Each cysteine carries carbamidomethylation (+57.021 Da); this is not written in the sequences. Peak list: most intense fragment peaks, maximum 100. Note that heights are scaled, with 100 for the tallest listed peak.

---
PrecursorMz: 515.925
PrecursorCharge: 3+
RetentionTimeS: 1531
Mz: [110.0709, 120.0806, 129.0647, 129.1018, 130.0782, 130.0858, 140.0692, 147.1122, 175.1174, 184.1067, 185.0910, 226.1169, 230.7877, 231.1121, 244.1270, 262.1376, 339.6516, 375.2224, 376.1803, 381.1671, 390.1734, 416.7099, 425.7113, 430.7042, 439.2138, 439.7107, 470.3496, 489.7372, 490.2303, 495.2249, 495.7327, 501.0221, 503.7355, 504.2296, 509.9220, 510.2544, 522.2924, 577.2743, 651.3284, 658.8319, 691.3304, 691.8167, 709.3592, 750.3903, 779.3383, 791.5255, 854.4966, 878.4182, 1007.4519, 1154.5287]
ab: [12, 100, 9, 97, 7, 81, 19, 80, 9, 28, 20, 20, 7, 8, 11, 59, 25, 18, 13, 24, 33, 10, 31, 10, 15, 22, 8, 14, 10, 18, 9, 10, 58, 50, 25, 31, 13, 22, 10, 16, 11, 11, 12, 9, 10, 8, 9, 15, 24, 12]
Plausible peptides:
1. QTGHRDTVEFLDK | 99%
Modified residues: none
Chemical formula: C66H104N20O23
Monoisotopic mass: 1544.7583 Da
Backbone bonds with an ion: 8 of 12
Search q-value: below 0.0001
Labelled peaks:
y1: 147.1122
y2: 262.1376
y3: 375.2224
y4: 522.2924
y5: 651.3284
y6: 750.3903
y11^2+: 658.8319
y12^2+: 709.3592
y1-H2O: 129.1018
y1-NH3: 130.0858
y2-H2O: 244.1270
b6-NH3^2+: 339.6516
b7-NH3: 779.3383
b7-NH3^2+: 390.1734
b8-NH3: 878.4182
b8-H2O^2+: 439.2138
b8-NH3^2+: 439.7107
b9-NH3: 1007.4519
b9-H2O^2+: 503.7355
b9-NH3^2+: 504.2296
b10-NH3: 1154.5287
b10-H2O^2+: 577.2743
b12-H2O^2+: 691.3304
b12-NH3^2+: 691.8167
prec-H2O^3+: 509.9220
prec-NH3^3+: 510.2544
immonium H: 110.0709
immonium F: 120.0806

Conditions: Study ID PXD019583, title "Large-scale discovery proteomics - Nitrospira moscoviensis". Sample species: Nitrospira moscoviensis. Conditions of this sample: run type: fraction series; strain: M-1; genome: NZ_CP011801.1; material: cells; medium: NOB mineral salts medium with nitrite; setting: membrane bioreactor, steady state; extract: soluble protein fraction, high pH reversed-phase fractionated; fraction: high pH fraction 8. enzyme=trypsin. These spectra were measured on Q Exactive.